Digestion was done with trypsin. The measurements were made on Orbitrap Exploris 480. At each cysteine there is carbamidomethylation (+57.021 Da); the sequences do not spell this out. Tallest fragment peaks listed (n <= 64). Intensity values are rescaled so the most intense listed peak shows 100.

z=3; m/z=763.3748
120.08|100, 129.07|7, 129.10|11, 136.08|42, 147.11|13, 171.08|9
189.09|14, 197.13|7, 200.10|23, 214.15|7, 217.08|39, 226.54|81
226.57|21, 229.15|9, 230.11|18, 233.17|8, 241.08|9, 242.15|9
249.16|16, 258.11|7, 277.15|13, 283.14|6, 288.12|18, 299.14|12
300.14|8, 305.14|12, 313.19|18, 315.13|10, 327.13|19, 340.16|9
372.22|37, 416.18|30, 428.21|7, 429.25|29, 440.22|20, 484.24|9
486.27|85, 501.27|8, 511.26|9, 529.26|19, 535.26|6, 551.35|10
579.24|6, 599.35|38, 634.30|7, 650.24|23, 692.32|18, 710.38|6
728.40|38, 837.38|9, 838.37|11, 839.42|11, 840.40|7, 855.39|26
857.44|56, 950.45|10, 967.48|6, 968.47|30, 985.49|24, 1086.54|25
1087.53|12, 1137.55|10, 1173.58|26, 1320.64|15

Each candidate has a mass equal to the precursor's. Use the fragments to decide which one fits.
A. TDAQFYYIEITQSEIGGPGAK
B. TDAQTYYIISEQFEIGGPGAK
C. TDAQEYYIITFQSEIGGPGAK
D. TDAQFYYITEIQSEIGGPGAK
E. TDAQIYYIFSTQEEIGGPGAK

Which one? E, TDAQIYYIFSTQEEIGGPGAK. Matched ions (b and y): 9 for A, 9 for B, 9 for C, 9 for D and 18 for E.

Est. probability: 0.99
What each peak is: 120.08 (imm F); 129.07 (int GA); 129.10 (y1-H2O); 136.08 (imm Y); 147.11 (y1); 189.09 (a2); 200.10 (int AQ); 214.15 (int QI-CO); 217.08 (b2); 230.11 (int TQ); 242.15 (int QI); 249.16 (int IY-CO); 258.11 (int QE); 277.15 (int IY); 283.14 (int GPGA); 288.12 (b3); 299.14 (int YY-CO); 313.19 (int AQI); 315.13 (int DAQ); 327.13 (int YY); 372.22 (y4); 416.18 (b4); 429.25 (y5); 440.22 (int IYY); 484.24 (y10-H2O^2+); 486.27 (y6); 501.27 (a5); 511.26 (b5-H2O); 529.26 (b5); 535.26 (y11-NH3^2+); 599.35 (y7); 692.32 (b6); 710.38 (y8-H2O); 728.40 (y8); 837.38 (b7-H2O); 838.37 (b7-NH3); 839.42 (y9-H2O); 840.40 (y9-NH3); 855.39 (b7); 857.44 (y9); 950.45 (b8-H2O); 967.48 (y10-H2O); 968.47 (b8); 985.49 (y10); 1086.54 (y11); 1173.58 (y12); 1320.64 (y13)